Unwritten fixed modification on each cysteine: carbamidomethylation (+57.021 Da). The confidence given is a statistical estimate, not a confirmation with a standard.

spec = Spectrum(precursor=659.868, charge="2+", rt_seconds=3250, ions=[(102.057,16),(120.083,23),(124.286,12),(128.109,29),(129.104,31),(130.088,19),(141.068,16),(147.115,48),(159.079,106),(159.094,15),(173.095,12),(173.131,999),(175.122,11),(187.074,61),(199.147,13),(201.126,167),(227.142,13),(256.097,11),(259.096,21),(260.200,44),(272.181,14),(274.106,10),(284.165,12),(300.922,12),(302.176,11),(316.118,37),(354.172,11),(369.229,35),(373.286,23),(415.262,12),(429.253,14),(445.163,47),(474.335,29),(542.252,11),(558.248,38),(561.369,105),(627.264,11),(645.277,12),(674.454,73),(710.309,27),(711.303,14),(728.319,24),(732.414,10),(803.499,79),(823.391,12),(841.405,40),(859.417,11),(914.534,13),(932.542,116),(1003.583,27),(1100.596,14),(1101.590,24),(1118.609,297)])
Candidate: SIN(deam)AEEISTIIK
Probability: 0.99
Runners-up: none
Theoretical neutral mass: 1317.7028 Da; Intensity explained: 85%; Protein match: ATP synthase subunit alpha (atpA, A0A1D2K0N9); Organism: Brochothrix thermosphacta; Precursor neutral mass: 1317.721 Da
Annotated peaks: y1 +K (147.115); y2 +I (260.200); y3 +I (373.286); y4 +T (474.335); y5 +S (561.369); y6 +I (674.454); y7 +E (803.499); y8 +E (932.542); y9 +A (1003.583); y10 +N(deam) (1118.609); b2 +SI (201.126); b6 (645.277); y1-H2O (129.104); y1-NH3 (130.088); y8-H2O (914.534); y10-H2O (1100.596); y10-NH3 (1101.590); a2 (173.131); int. N(deam)A-CO (159.079); int. N(deam)A (187.074); int. EE (259.096); int. IST-H2O (284.165); int. IST (302.176); int. N(deam)AE (316.118); int. ISTI (415.262); int. N(deam)AEE (445.163); Imm-E (102.057)

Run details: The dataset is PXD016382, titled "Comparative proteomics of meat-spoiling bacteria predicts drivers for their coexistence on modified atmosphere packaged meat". Sample conditions: material: bacterial cells; medium: meat simulation medium; time: exponential growth phase. Enzymatic digestion was performed using trypsin. Precursors were fragmented using HCD; instrument: Q Exactive HF-X.